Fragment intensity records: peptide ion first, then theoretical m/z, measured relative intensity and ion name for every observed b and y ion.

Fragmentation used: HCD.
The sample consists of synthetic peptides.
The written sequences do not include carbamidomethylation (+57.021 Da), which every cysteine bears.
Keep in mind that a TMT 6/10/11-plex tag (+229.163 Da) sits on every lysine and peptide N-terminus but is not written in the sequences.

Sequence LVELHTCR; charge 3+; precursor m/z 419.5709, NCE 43
175.12|320 y1
287.13|110 y4^2
335.15|170 y2
343.25|999 b1
436.20|470 y3
442.32|619 b2
571.37|480 b3
573.26|140 y4
684.45|40 b4
686.34|30 y5
815.38|20 y6

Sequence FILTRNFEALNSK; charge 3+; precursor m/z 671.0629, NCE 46
376.28|410 y1
377.24|979 b1
430.78|110 b5^2
463.31|490 y2
487.80|90 b6^2
490.32|999 b2
561.34|80 b7^2
577.35|509 y3
603.41|819 b3
625.86|260 b8^2
661.38|110 b9^2
690.43|250 y4
704.45|370 b4
717.92|20 b10^2
761.47|260 y5
817.97|30 y12^2
890.51|80 y6
1037.58|50 y7
1151.63|70 y8
1250.71|100 b8
1321.75|40 b9

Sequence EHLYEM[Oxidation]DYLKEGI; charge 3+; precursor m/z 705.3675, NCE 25
132.10|25 y1
189.12|25 y2
305.18|89 b3^2
318.17|51 y3
359.21|25 b1
386.71|152 b4^2
394.76|38 y5^2
451.23|354 b5^2
476.29|89 y6^2
496.27|177 b2
524.75|405 b6^2
533.80|25 y7^2
582.27|999 b7^2
607.32|101 y8^2
609.36|240 b3
663.80|872 b8^2
671.84|38 y9^2
675.42|784 y4
720.34|379 b9^2
753.37|51 y10^2
772.42|164 b4
788.51|506 y5
809.92|25 y11^2
898.97|114 b10^2
901.46|101 b5
951.57|139 y6
1066.60|152 y7
1163.52|25 b7
1213.63|51 y8
1342.68|25 y9

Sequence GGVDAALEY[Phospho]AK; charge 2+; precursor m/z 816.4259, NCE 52
287.19|260 b1
344.21|430 b2
376.28|170 y1
443.28|150 b3
447.31|80 y2
558.31|999 b4
629.35|310 b5
690.34|10 y3
700.38|190 b6
813.47|40 b7
942.51|30 b8